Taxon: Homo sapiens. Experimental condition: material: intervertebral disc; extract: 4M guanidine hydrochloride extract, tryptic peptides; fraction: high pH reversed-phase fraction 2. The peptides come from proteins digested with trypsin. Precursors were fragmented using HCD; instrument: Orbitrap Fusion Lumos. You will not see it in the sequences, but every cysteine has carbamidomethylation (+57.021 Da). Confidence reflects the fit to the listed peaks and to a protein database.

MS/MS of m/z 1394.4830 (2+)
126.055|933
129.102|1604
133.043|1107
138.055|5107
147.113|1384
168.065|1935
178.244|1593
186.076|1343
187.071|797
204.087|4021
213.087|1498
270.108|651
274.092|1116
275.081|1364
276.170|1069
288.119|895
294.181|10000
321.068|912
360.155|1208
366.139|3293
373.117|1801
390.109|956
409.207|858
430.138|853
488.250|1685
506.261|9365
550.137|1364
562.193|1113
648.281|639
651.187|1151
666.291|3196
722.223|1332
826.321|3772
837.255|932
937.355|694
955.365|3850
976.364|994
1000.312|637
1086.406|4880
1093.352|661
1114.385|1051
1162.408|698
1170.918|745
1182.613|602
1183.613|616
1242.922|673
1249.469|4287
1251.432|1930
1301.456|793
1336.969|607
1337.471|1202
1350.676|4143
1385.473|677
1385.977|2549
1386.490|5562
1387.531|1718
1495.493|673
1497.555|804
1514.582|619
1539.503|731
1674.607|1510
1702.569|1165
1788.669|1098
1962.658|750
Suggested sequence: DATCNCDYNCQHYMECCPDFK
Estimated probability: 0.99
Molecular formula: C111H158N32O41S6
Theoretical neutral mass: 2786.9587 Da
Precursor error: -2.6 ppm
Explained intensity: 72%
Cleavages seen: 19 of 20
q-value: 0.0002
From protein: Proteoglycan 4 (PRG4, Q92954)
Location: 41-61
Organism: Homo sapiens
Measured neutral mass: 2786.951 Da
Residues whose order the peaks leave open: Q11-H12
Marked peaks: 147.113 -> y1 +K, 294.181 -> y2 +F, 409.207 -> y3 +D, 506.261 -> y4 +P, 666.291 -> y5 +C, 826.321 -> y6 +C, 955.365 -> y7 +E, 1086.406 -> y8 +M, 1249.469 -> y9 +Y, 1514.582 -> y11 +QH, 1674.607 -> y12 +C, 1788.669 -> y13 +N, 976.364 -> y14++ +Y, 1170.918 -> y17++ +NCD, 1301.456 -> y19++ +TC, 1336.969 -> y20++ +A, 187.071 -> b2 +DA, 288.119 -> b3 +T, 562.193 -> b5 +CN, 722.223 -> b6 +C, 837.255 -> b7 +D, 1000.312 -> b8 +Y, 1539.503 -> b12, 1702.569 -> b13 +Y, 1962.658 -> b15 +ME, 129.102 -> y1-H2O, 276.170 -> y2-H2O, 488.250 -> y4-H2O, 648.281 -> y5-H2O, 937.355 -> y7-H2O, 1497.555 -> y11-NH3, 1162.408 -> y17-NH3++, 270.108 -> b3-H2O, 430.138 -> b4-H2O, 1385.473 -> precursor-H2O++, 1385.977 -> precursor-NH3++, 213.087 -> int(PD), 275.081 -> int(CN), 321.068 -> int(CC), 360.155 -> int(PDF), 373.117 -> int(CPD), 390.109 -> int(NCD), 550.137 -> int(CNCD), 133.043 -> imm(C(cam)), 1337.471 -> y20++ isotope, 1386.490 -> precursor-NH3++ isotope